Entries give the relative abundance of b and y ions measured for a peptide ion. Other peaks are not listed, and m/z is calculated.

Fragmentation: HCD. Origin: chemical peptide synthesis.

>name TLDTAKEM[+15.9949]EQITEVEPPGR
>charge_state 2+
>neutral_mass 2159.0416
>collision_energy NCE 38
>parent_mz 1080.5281
picco 1254.632 int. 49 "y11"
picco 1125.590 int. 44 "y10"
picco 997.531 int. 95 "y9"
picco 884.447 int. 185 "y8"
picco 783.400 int. 34 "y7"
picco 759.388 int. 93 "b7"
picco 654.357 int. 37 "y6"
picco 555.289 int. 54 "y5"
picco 502.251 int. 30 "b5"
picco 431.214 int. 37 "b4"
picco 426.246 int. 999 "y4"
picco 330.166 int. 145 "b3"
picco 329.193 int. 96 "y3"
picco 215.139 int. 94 "b2"
picco 175.119 int. 152 "y1"

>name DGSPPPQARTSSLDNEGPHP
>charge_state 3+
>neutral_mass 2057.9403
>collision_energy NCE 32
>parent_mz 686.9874
picco 900.437 int. 575 "y17++"
picco 851.911 int. 999 "y16++"
picco 803.384 int. 877 "y15++"
picco 765.316 int. 30 "y7"
picco 754.858 int. 71 "y14++"
picco 690.829 int. 43 "y13++"
picco 655.310 int. 40 "y12++"
picco 650.289 int. 87 "y6"
picco 454.193 int. 19 "b5"
picco 407.204 int. 102 "y4"
picco 357.140 int. 29 "b4"
picco 350.182 int. 23 "y3"
picco 260.088 int. 164 "b3"
picco 253.130 int. 41 "y2"
picco 173.056 int. 169 "b2"
picco 116.071 int. 151 "y1"

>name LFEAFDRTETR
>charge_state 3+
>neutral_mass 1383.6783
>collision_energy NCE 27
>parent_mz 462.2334
picco 662.358 int. 3 "y5"
picco 636.304 int. 616 "y10++"
picco 605.791 int. 1 "b10++"
picco 562.770 int. 999 "y9++"
picco 555.267 int. 1 "b9++"
picco 506.257 int. 8 "y4"
picco 498.249 int. 223 "y8++"
picco 490.745 int. 1 "b8++"
picco 462.730 int. 53 "y7++"
picco 461.239 int. 2 "b4"
picco 405.209 int. 2 "y3"
picco 390.202 int. 9 "b3"
picco 389.196 int. 12 "y6++"
picco 331.683 int. 58 "y5++"
picco 276.167 int. 102 "y2"
picco 261.160 int. 71 "b2"
picco 175.119 int. 14 "y1"

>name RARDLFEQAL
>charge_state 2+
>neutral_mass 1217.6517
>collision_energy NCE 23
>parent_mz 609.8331
picco 888.469 int. 81 "b7"
picco 720.393 int. 502 "y6"
picco 544.286 int. 543 "b9++"
picco 508.767 int. 325 "b8++"
picco 499.274 int. 999 "b4"
picco 444.738 int. 794 "b7++"
picco 384.247 int. 94 "b3"
picco 331.198 int. 143 "y3"
picco 203.139 int. 62 "y2"
picco 132.102 int. 66 "y1"

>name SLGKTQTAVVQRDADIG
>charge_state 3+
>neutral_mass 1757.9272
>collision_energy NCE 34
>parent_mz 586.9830
picco 1144.596 int. 29 "y11"
picco 1043.548 int. 97 "y10"
picco 972.511 int. 323 "y9"
picco 886.499 int. 133 "b9"
picco 873.442 int. 511 "y8"
picco 787.431 int. 291 "b8"
picco 785.913 int. 999 "b15++"
picco 779.913 int. 42 "y15++"
picco 774.374 int. 333 "y7"
picco 728.399 int. 41 "b14++"
picco 716.394 int. 153 "b7"
picco 692.881 int. 62 "b13++"
picco 687.355 int. 28 "y13++"
picco 646.315 int. 124 "y6"
picco 615.346 int. 117 "b6"
picco 487.287 int. 153 "b5"
picco 394.219 int. 48 "b8++"
picco 386.240 int. 96 "b4"
picco 358.701 int. 67 "b7++"
picco 258.145 int. 38 "b3"
picco 201.123 int. 468 "b2"
picco 189.123 int. 190 "y2"

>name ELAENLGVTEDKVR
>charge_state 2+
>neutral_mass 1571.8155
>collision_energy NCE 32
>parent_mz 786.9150
picco 1398.711 int. 24 "b13"
picco 1330.696 int. 164 "y12"
picco 1259.659 int. 136 "y11"
picco 1130.616 int. 330 "y10"
picco 1016.573 int. 260 "y9"
picco 903.489 int. 999 "y8"
picco 846.468 int. 163 "y7"
picco 747.400 int. 452 "y6"
picco 727.362 int. 21 "b7"
picco 670.341 int. 69 "b6"
picco 665.852 int. 135 "y12++"
picco 646.352 int. 83 "y5"
picco 630.333 int. 78 "y11++"
picco 565.812 int. 64 "y10++"
picco 557.257 int. 32 "b5"
picco 517.309 int. 96 "y4"
picco 508.790 int. 45 "y9++"
picco 452.248 int. 24 "y8++"
picco 443.214 int. 43 "b4"
picco 402.282 int. 161 "y3"
picco 314.171 int. 116 "b3"
picco 274.187 int. 47 "y2"
picco 243.134 int. 239 "b2"
picco 175.119 int. 133 "y1"

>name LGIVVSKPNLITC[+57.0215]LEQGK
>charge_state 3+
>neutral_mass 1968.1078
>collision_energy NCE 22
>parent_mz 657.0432
picco 1021.640 int. 101 "b10"
picco 928.519 int. 199 "y17++"
picco 843.466 int. 999 "y15++"
picco 835.398 int. 367 "y7"
picco 793.932 int. 713 "y14++"
picco 744.398 int. 356 "y13++"
picco 734.350 int. 138 "y6"
picco 700.882 int. 99 "y12++"
picco 574.320 int. 72 "y5"
picco 569.366 int. 69 "b6"
picco 567.866 int. 80 "b11++"
picco 511.324 int. 53 "b10++"
picco 482.334 int. 111 "b5"
picco 418.203 int. 149 "y7++"
picco 383.265 int. 188 "b4"
picco 332.193 int. 85 "y3"
picco 284.197 int. 287 "b3"
picco 171.113 int. 140 "b2"
picco 147.113 int. 111 "y1"

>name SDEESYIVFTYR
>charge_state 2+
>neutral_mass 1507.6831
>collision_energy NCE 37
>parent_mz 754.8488
picco 1306.631 int. 90 "y10"
picco 1177.589 int. 303 "y9"
picco 1048.546 int. 893 "y8"
picco 961.514 int. 559 "y7"
picco 798.451 int. 824 "y6"
picco 711.247 int. 11 "b6"
picco 685.367 int. 999 "y5"
picco 586.298 int. 658 "y4"
picco 548.183 int. 30 "b5"
picco 461.151 int. 91 "b4"
picco 439.230 int. 267 "y3"
picco 338.182 int. 170 "y2"
picco 332.109 int. 335 "b3"
picco 203.066 int. 762 "b2"
picco 175.119 int. 342 "y1"

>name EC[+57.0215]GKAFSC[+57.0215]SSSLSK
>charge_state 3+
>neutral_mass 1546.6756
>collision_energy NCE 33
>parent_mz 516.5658
picco 1073.493 int. 153 "y10"
picco 1002.456 int. 116 "y9"
picco 855.388 int. 300 "y8"
picco 780.334 int. 21 "b7"
picco 768.356 int. 366 "y7"
picco 709.824 int. 112 "y13++"
picco 693.302 int. 23 "b6"
picco 629.808 int. 299 "y12++"
picco 608.325 int. 999 "y6"
picco 601.298 int. 54 "y11++"
picco 546.234 int. 21 "b5"
picco 521.293 int. 515 "y5"
picco 501.732 int. 9 "y9++"
picco 475.197 int. 7 "b4"
picco 434.261 int. 285 "y4"
picco 428.197 int. 22 "y8++"
picco 384.681 int. 100 "y7++"
picco 347.229 int. 122 "y3"
picco 304.666 int. 11 "y6++"
picco 290.081 int. 61 "b2"
picco 261.150 int. 10 "y5++"
picco 234.145 int. 443 "y2"
picco 217.634 int. 6 "y4++"
picco 147.113 int. 164 "y1"

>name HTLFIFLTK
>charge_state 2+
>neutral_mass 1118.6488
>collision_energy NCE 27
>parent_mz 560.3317
picco 982.597 int. 883 "y8"
picco 973.551 int. 119 "b8"
picco 881.549 int. 999 "y7"
picco 872.503 int. 271 "b7"
picco 768.465 int. 300 "y6"
picco 759.419 int. 423 "b6"
picco 621.397 int. 85 "y5"
picco 612.350 int. 173 "b5"
picco 508.313 int. 149 "y4"
picco 499.266 int. 137 "b4"
picco 487.279 int. 76 "b8++"
picco 380.213 int. 49 "b6++"
picco 361.245 int. 127 "y3"
picco 352.198 int. 81 "b3"
picco 248.160 int. 558 "y2"
picco 239.114 int. 836 "b2"
picco 147.113 int. 371 "y1"

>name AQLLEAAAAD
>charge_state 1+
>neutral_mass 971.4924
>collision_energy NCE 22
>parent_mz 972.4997
picco 839.462 int. 653 "b9"
picco 773.404 int. 36 "y8"
picco 768.425 int. 999 "b8"
picco 697.388 int. 705 "b7"
picco 660.320 int. 43 "y7"
picco 626.351 int. 376 "b6"
picco 555.314 int. 190 "b5"
picco 547.236 int. 88 "y6"
picco 426.271 int. 76 "b4"
picco 418.193 int. 34 "y5"
picco 347.156 int. 7 "y4"
picco 313.187 int. 82 "b3"
picco 276.119 int. 6 "y3"
picco 205.082 int. 3 "y2"
picco 200.103 int. 22 "b2"

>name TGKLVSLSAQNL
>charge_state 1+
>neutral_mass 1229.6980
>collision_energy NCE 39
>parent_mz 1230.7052
picco 699.440 int. 50 "b7"
picco 645.357 int. 33 "y6"
picco 586.356 int. 173 "b6"
picco 499.324 int. 276 "b5"
picco 445.241 int. 56 "y4"
picco 400.255 int. 999 "b4"
picco 374.203 int. 186 "y3"
picco 287.171 int. 474 "b3"
picco 246.145 int. 44 "y2"
picco 159.076 int. 165 "b2"
picco 132.102 int. 25 "y1"